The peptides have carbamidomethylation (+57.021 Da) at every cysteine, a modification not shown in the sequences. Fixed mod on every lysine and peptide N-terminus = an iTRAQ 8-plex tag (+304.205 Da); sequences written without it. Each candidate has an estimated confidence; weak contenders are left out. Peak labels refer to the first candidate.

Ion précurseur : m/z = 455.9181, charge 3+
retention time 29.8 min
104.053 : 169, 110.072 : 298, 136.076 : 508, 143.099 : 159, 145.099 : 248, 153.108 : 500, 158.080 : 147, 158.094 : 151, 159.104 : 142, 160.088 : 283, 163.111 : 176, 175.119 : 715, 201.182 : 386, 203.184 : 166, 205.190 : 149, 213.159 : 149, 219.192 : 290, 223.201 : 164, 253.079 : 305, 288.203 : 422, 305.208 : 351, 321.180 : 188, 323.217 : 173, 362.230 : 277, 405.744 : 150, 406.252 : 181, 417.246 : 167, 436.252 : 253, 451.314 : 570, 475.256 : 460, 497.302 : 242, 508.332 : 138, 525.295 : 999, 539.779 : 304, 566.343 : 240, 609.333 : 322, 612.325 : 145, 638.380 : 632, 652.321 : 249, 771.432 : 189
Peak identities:
Imm-M 104.05
y1-NH3 158.09
y1 175.12
y2 288.20
y3 417.25
b1 436.25
b5++ 475.26
b6++ 539.78
Candidates, best first:
- MLREDELR (95%)
Elemental formula: C50[13C]7H100N17[15N]O18S
Error: -4.7 ppm
Bond coverage: 4 of 7
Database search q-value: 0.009
Protein match: ADP-ribosylation factor (A0A5B9RV48)
Residues: 110-117

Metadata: The material is from Penaeus vannamei. Protein cleavage by trypsin. Which instrument? Q Exactive HF.